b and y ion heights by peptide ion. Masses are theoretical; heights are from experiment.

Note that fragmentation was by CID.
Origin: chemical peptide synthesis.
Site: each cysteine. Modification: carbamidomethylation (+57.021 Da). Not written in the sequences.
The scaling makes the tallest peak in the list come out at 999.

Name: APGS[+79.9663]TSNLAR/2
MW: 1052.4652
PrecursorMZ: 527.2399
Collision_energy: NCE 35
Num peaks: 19
169.097 30 b2
175.119 170 y1
226.119 60 b3
246.156 80 y2
359.240 70 y3
414.684 20 y7 2+
443.195 519 y8 2+
473.283 170 y4
491.721 999 y9 2+
494.165 110 b5
560.315 130 y5
581.197 40 b6
661.363 180 y6
695.240 20 b7
808.324 40 b8
828.361 40 y7
879.361 170 b9
885.383 100 y8
982.435 10 y9

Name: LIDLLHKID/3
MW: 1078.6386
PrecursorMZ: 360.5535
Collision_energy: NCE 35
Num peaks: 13
227.175 70 b2
247.129 20 y2
256.645 20 y4 2+
313.187 20 y5 2+
342.202 50 b3
369.729 30 y6 2+
375.224 10 y3
417.266 20 b7 2+
427.243 999 y7 2+
455.286 10 b4
483.785 350 y8 2+
512.283 30 y4
625.367 10 y5

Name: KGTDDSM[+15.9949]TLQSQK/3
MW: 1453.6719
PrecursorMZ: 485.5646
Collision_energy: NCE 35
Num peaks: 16
302.632 285 b6 2+
352.701 571 y6 2+
362.203 856 y3
376.150 571 b7 2+
426.674 714 b8 2+
469.734 856 y8 2+
490.262 428 y4
517.225 143 b5
547.245 571 b10 2+
590.761 285 b11 2+
603.346 571 y5
604.257 428 b6
654.790 714 b12 2+
704.394 999 y6
751.293 285 b7
852.340 428 b8

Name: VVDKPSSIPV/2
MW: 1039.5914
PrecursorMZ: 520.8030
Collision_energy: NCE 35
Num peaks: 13
199.144 60 b2
215.139 679 y2
314.171 20 b3
328.223 20 y3
442.266 20 b4
462.263 90 b9 2+
471.269 10 y9 2+
502.287 30 y5
599.340 20 y6
713.383 20 b7
727.435 20 y7
826.467 999 b8
842.462 170 y8

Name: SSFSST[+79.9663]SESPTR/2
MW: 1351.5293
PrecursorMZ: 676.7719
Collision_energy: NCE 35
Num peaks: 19
276.167 60 y2
322.140 30 b3
373.219 639 y3
409.172 180 b4
429.174 30 y7 2+
460.251 999 y4
472.690 40 y8 2+
496.204 60 b5
516.206 60 y9 2+
589.294 969 y5
633.256 130 y11 2+
764.250 40 b7
857.340 120 y7
893.292 200 b8
944.372 220 y8
980.324 190 b9
1031.404 200 y9
1077.377 40 b10
1178.425 70 b11